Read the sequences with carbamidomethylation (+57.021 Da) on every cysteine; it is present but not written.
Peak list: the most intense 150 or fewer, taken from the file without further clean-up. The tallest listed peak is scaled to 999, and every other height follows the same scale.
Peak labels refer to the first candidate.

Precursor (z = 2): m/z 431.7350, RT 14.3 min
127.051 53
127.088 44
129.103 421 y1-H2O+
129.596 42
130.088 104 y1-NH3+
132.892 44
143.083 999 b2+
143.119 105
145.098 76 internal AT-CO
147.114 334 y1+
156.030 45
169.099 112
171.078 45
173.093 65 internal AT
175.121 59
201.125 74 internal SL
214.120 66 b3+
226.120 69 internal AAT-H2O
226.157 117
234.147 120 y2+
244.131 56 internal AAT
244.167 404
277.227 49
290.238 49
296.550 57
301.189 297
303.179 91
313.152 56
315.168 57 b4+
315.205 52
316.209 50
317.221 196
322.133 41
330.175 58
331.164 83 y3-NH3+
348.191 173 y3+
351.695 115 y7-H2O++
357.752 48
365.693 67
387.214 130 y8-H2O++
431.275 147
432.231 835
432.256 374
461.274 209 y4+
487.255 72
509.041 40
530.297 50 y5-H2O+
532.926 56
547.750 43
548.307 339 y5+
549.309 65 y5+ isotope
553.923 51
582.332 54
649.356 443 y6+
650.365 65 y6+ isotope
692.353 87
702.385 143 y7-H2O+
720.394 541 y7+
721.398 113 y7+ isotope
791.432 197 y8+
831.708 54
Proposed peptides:
1. AAATSLNSK 99%
Elemental formula: C35H63N11O14
Monoisotopic mass: 861.4556 Da
Share of listed intensity explained: 56%
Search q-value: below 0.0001
Protein: T-complex protein 1 subunit delta (LOC113497142, A0A7E5VVN0)
Species: Trichoplusia ni
Neutral mass: 861.455 Da
Stretches of unproven order: none

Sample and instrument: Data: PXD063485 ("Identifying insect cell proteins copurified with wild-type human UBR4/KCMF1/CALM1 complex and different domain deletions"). The sample was sourced from Trichoplusia ni. Sample details: strain: High Five cells; material: purified recombinant human UBR4/KCMF1/CALM1 complex with copurified insect proteins; extract: HisTrap affinity and size-exclusion purification. Proteins were proteolysed with trypsin. Instrument used: Orbitrap Exploris 480. Fragmentation used: HCD.